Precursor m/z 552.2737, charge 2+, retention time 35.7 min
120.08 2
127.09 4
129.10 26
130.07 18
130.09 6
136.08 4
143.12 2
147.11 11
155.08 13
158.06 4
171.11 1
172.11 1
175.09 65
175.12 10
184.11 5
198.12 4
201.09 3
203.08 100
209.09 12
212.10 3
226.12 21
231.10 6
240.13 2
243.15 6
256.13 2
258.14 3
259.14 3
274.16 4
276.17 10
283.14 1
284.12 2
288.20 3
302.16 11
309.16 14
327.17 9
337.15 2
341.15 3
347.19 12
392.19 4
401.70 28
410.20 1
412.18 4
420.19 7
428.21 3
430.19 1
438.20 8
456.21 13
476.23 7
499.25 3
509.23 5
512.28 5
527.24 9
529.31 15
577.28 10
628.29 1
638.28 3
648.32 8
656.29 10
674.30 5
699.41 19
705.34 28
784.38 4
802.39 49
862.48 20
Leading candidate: MAVPGATEAEK [secure]
Formula: C46H78N12O17S | Theoretical neutral mass: 1102.5329 Da | Mass error: -0.0 ppm | Intensity explained: 67% | Protein match: Conserved domain protein (TDE_2737, Q73J39) | Protein's organism: Treponema denticola
Labelled peaks: [(203.08, "b2"), (175.09, "a2"), (802.39, "y8"), (705.34, "y7"), (401.70, "y8(2+)"), (129.10, "y1-H2O"), (226.12, "int PGA"), (456.21, "int PGATE"), (155.08, "int PG"), (347.19, "y3"), (147.11, "y1"), (302.16, "b3"), (577.28, "y5"), (527.24, "int PGATEA"), (327.17, "int PGAT"), (648.32, "y6"), (476.23, "y4"), (130.09, "y1-NH3"), (231.10, "int TE"), (784.38, "y8-H2O"), (127.09, "int PG-CO"), (274.16, "a3"), (258.14, "y2-H2O"), (201.09, "int EA"), (143.12, "int AV-CO"), (171.11, "int AV")]

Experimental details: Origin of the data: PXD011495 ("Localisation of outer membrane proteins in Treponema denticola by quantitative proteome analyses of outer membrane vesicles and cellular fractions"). The biological source of the sample is Treponema denticola ATCC 35405. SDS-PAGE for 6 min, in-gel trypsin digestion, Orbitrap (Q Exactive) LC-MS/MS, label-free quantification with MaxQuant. Sample conditions: strain: ATCC 35405. Digested with trypsin. The instrument was Q Exactive.